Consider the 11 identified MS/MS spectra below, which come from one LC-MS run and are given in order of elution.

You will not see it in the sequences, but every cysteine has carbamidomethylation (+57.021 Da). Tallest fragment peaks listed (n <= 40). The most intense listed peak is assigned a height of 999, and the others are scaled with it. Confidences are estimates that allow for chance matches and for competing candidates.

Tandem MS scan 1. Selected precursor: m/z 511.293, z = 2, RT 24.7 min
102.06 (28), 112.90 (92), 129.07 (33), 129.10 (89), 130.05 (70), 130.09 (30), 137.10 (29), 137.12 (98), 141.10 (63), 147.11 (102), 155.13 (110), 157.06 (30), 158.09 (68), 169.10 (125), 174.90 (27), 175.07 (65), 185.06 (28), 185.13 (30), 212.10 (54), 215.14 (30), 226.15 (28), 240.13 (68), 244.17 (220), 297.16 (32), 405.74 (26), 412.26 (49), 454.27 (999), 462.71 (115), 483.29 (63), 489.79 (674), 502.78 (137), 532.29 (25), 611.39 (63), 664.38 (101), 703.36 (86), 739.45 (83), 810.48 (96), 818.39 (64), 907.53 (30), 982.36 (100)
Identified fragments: y1-H2O 129.10, y1-NH3 130.09, int. PA-CO 141.10, y1 147.11, int. PA 169.10, b2 212.10, y2-H2O 226.15, int. APA 240.13, y2 244.17, b6-NH3²⁺ 297.16, y8²⁺ 405.74, y4 412.26, y9²⁺ 454.27, y5 483.29, p-NH3²⁺ 502.78, y6 611.39, y7 739.45, y8 810.48, y9 907.53
ID: [Carbamyl]-APAQKAPAPK, very high

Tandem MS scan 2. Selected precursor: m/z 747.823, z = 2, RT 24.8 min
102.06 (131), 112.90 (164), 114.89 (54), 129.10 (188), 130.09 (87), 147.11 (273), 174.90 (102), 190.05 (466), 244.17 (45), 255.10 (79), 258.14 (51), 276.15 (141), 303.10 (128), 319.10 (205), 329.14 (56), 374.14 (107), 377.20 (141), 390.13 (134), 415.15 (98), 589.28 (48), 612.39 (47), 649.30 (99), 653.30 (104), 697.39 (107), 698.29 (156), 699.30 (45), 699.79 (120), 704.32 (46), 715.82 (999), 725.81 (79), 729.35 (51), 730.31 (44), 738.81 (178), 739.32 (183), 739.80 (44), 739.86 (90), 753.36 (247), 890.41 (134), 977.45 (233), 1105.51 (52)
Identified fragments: E immonium 102.06, y1-H2O 129.10, y1-NH3 130.09, y1 147.11, b1 190.05, b2-CH4SO 255.10, y2-H2O 258.14, y2 276.15, b2 319.10, int. EAQ 329.14, y3 377.20, b3 390.13, y6-NH3 649.30, y12²⁺ 653.30, p-CH4SO²⁺ 715.82, p-H2O²⁺ 738.81, p-H2O²⁺ iso1 739.32, y7 753.36, y8 890.41, y9 977.45, y10 1105.51
ID: [Acetyl]-M[Oxidation]EAQSHSSTTTEK, very high

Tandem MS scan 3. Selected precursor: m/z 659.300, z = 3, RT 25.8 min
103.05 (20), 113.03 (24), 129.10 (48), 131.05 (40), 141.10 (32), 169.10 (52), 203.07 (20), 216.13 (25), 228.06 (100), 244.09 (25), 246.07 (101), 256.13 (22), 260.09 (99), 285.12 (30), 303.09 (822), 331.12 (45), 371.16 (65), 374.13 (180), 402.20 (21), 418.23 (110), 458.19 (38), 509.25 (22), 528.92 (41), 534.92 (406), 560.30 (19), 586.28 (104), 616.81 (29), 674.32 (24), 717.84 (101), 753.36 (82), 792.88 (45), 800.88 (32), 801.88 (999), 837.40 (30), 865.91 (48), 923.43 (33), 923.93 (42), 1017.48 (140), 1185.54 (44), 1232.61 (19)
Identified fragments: a1 103.05, y1-H2O 129.10, b1 131.05, int. AP-CO 141.10, int. AP 169.10, int. SD 203.07, y2-H2O 216.13, b2-H2O 228.06, int. DGA 244.09, b2 246.07, int. PAS 256.13, b3 303.09, int. PASD 371.16, b4 374.13, y4 418.23, int. PASDS 458.19, y11²⁺ 509.25, y6 560.30, int. PASDSK 586.28, y13²⁺ 616.81, y14²⁺ 674.32, y15²⁺ 717.84, y16²⁺ 753.36, y17-H2O²⁺ 792.88, y17²⁺ 801.88, y18²⁺ 837.40, y19²⁺ 865.91, y20²⁺ 923.43, y20²⁺ iso1 923.93, y11 1017.48, y13 1232.61
ID: [Carbamyl]-SDGAPASDSKPGSSEAAPSSK, very high

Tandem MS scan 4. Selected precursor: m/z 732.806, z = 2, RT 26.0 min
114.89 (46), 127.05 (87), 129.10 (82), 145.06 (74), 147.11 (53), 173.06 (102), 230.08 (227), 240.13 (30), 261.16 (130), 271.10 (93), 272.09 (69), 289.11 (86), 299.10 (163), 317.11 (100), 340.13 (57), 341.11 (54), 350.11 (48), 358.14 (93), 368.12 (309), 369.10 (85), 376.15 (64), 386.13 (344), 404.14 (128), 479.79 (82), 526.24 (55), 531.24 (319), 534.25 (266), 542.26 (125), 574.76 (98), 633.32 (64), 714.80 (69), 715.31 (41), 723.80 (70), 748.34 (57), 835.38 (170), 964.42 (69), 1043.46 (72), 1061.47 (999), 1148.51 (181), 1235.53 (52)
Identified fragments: y1-H2O 129.10, a2 145.06, y1 147.11, b2 173.06, b3 230.08, y2 261.16, a4 289.11, b4-H2O 299.10, b4 317.11, a5 376.15, b5-H2O 386.13, b5 404.14, y10²⁺ 531.24, y5 534.25, y11²⁺ 574.76, y6 633.32, p-H2O²⁺ 723.80, y7 748.34, y8 835.38, y9 964.42, y10-H2O 1043.46, y10 1061.47, y11 1148.51, y12 1235.53
ID: N[Deamidated]GGSSPESDVGTDNK, very high

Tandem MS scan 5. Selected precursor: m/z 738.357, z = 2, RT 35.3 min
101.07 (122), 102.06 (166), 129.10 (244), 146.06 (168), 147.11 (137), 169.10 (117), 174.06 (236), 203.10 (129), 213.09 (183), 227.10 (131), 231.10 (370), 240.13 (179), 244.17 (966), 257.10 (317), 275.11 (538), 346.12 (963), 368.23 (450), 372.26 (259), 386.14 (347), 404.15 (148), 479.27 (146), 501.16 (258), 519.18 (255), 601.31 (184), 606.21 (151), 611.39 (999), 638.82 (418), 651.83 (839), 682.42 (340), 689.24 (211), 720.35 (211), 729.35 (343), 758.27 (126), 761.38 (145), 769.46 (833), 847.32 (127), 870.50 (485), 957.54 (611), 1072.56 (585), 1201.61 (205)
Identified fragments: E immonium 102.06, y1-H2O 129.10, y1 147.11, int. AP 169.10, int. TE-CO 203.10, int. TE-H2O 213.09, int. TE 231.10, int. APA 240.13, y2 244.17, int. PAAK 368.23, y3 372.26, y10²⁺ 479.27, y6 611.39, y7 682.42, p-H2O²⁺ 729.35, y8 769.46, b8-H2O 847.32, y9 870.50, y10 957.54
ID: [Carbamyl]-MTENSTSAPAAKPK, high

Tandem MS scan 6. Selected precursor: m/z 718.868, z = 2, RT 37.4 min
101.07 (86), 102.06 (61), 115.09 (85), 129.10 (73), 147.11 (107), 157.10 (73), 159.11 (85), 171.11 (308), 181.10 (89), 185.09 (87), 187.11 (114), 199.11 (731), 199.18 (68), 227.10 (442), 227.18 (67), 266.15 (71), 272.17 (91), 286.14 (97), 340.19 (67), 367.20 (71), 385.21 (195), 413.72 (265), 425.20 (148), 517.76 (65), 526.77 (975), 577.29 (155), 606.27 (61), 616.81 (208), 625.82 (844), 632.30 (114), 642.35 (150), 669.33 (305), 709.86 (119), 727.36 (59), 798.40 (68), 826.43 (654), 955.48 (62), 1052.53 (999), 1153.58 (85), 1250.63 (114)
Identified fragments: E immonium 102.06, y1-H2O 129.10, y1 147.11, int. SP-CO 157.10, a2 159.11, int. PT-CO 171.11, int. PT-H2O 181.10, int. SP 185.09, b2 187.11, int. PT 199.11, int. PE 227.10, b3-H2O 266.15, int. SPT 286.14, b4-H2O 367.20, b4 385.21, y8²⁺ 413.72, int. PTPE 425.20, y10-H2O²⁺ 517.76, y10²⁺ 526.77, y11²⁺ 577.29, y12-H2O²⁺ 616.81, y12²⁺ 625.82, y6 642.35, y13²⁺ 669.33, p-H2O²⁺ 709.86, y8 826.43, y9 955.48, y10 1052.53, y11 1153.58, y12 1250.63
ID: VSPTPEPSPPATEK, very high

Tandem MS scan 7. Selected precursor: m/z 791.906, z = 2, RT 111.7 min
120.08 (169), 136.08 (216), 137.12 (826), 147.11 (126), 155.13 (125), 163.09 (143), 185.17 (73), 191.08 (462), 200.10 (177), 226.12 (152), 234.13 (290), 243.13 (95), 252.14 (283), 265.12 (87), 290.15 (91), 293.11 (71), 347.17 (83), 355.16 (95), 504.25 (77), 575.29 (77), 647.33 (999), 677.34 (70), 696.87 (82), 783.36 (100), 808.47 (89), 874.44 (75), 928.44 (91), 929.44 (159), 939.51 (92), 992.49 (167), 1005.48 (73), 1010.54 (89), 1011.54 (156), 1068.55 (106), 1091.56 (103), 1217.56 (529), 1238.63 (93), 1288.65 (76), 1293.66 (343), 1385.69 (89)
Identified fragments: F immonium 120.08, y1 147.11, a1 163.09, b1 191.08, b2 290.15, int. PQE 355.16, y12²⁺ 647.33, y13²⁺ 696.87, y8 808.47, y9 939.51, y10 1068.55, y12 1293.66
ID: [Carbamyl]-FVPQEMGPHTVAVK, high

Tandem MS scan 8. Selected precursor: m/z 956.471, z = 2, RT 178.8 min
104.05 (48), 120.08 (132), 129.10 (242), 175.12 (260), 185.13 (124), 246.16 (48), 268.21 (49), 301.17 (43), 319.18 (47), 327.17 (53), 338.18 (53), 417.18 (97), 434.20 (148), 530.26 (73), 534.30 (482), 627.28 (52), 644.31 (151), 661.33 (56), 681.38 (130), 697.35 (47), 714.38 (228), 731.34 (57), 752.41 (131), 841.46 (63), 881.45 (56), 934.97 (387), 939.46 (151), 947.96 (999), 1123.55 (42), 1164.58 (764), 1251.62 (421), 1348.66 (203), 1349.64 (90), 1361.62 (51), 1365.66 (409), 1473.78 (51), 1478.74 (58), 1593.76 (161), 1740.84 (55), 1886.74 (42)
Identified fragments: F immonium 120.08, y1 175.12, b2-H2O 301.17, b2 319.18, y2 338.18, b3-NH3 417.18, b3 434.20, b4-NH3 530.26, y4 534.30, b5-NH3 644.31, b5 661.33, y5 681.38, b6-NH3 731.34, y6 752.41, y7 881.45, p-NH3²⁺ 947.96, y9 1164.58, y10 1251.62, b11-NH3 1361.62, y11 1365.66, y12 1478.74, y13 1593.76, y14 1740.84
ID: [Carbamyl]-KFDLNSPWEAFPVYR, very high

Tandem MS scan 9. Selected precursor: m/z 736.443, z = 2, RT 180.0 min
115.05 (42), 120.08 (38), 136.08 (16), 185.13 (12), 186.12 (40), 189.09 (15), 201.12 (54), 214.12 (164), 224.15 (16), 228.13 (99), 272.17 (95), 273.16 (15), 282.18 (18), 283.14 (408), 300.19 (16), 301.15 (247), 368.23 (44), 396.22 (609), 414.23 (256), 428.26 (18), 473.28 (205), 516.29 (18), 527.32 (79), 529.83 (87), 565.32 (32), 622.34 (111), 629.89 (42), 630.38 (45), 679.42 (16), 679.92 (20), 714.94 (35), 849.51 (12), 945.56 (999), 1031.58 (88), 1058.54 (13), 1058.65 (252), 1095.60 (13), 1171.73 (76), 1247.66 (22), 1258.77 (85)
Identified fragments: b1 115.05, a2 186.12, int. SI 201.12, b2 214.12, y2 272.17, a3 273.16, int. VSI-H2O 282.18, b3-H2O 283.14, int. VSI 300.19, b3 301.15, b4-H2O 396.22, b4 414.23, y4 428.26, y9²⁺ 473.28, b5 527.32, y10²⁺ 529.83, y5 565.32, y6 622.34, y12²⁺ 629.89, y12²⁺ iso1 630.38, y13²⁺ 679.42, y13²⁺ iso1 679.92, y9 945.56, y10 1058.65, y11 1171.73, y12 1258.77
ID: [Carbamyl]-AVSILPLLGHGVPR, very high

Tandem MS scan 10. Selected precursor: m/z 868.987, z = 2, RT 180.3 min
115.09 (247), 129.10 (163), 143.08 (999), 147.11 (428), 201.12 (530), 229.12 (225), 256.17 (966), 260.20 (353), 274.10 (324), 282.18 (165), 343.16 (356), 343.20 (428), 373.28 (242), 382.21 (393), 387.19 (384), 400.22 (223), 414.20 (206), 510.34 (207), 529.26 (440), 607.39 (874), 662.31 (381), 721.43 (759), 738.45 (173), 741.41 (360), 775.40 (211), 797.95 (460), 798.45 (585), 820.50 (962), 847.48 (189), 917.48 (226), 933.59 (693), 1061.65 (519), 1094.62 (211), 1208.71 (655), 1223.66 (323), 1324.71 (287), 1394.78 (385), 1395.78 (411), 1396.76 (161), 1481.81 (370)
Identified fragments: a1 115.09, y1-H2O 129.10, b1 143.08, y1 147.11, int. LS 201.12, b2 256.17, y2 260.20, int. SGE 274.10, b3 343.20, y3 373.28, b4-H2O 382.21, int. LSGE 387.19, b4 400.22, y4 510.34, b5 529.26, y5 607.39, y6 721.43, y13²⁺ 741.41, y14²⁺ 797.95, y14²⁺ iso1 798.45, y7 820.50, b8 917.48, y8 933.59, y9 1061.65, y10 1208.71, y12 1394.78, y12 iso1 1395.78, y13 1481.81
ID: [Carbamyl]-VLSGEFQIVNPHLLK, very high

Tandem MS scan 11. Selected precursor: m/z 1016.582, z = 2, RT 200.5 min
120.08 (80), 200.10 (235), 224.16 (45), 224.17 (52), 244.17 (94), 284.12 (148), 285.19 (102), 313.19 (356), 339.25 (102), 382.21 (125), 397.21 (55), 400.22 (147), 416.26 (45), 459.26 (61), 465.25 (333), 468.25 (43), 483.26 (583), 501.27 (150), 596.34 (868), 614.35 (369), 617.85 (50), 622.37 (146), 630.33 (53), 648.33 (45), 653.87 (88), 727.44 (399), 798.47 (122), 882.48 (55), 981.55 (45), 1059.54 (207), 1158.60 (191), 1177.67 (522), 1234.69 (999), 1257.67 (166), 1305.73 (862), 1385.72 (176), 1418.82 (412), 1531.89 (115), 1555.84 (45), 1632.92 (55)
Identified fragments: b2 200.10, a3 285.19, b3 313.19, b4-H2O 382.21, b4 400.22, y3 416.26, b5-H2O 483.26, b5 501.27, b6-H2O 596.34, b6 614.35, y11²⁺ 617.85, b7 727.44, b8 798.47, y7 882.48, y8 981.55, y10 1177.67, y11 1234.69, y12 1305.73, y13 1418.82, y14 1531.89
ID: [Carbamyl]-GVLSTLIAGPVVEISHQLR, very high

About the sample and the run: Organism of origin: Homo sapiens. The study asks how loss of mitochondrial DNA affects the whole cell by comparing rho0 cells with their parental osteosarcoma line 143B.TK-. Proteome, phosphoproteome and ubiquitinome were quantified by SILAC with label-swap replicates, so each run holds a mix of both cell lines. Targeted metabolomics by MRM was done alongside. The sample: material: cells; strain: 143B.TK- and its rho0 derivative (mixed); method: SILAC labelling, Q Exactive; silac mix: rho0 cells versus parental 143B.TK- cells. Digestion enzyme: trypsin. Ions fragmented via HCD.